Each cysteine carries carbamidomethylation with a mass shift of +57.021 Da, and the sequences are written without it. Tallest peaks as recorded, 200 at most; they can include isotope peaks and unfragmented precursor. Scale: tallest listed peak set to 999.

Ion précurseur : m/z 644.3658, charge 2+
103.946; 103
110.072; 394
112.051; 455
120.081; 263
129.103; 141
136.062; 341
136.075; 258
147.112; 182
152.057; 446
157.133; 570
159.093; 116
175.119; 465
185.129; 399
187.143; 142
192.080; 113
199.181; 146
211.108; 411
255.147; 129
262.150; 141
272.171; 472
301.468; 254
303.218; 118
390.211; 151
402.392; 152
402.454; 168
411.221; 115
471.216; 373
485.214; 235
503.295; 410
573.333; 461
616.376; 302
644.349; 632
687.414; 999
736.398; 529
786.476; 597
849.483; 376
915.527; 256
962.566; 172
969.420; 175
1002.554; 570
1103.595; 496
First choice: ALTSEVALLQSR (99%)
Modified residues: none | Bonds covered: 10 of 11 | Residues the ladder does not order: A1-L2
Fragment ions: a(2) at 157.133, y(1) at 175.119, b(2) at 185.129, y(2) at 262.150, y(3) at 390.211, y(4) at 503.295, y(5) at 616.376, y(6) at 687.414, y(7) at 786.476, y(8) at 915.527, y(9) at 1002.554, y(10) at 1103.595

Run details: Taxon: Sus scrofa domesticus. Cleaved with trypsin. Fragment spectra were generated by HCD and measured on Q Exactive HF.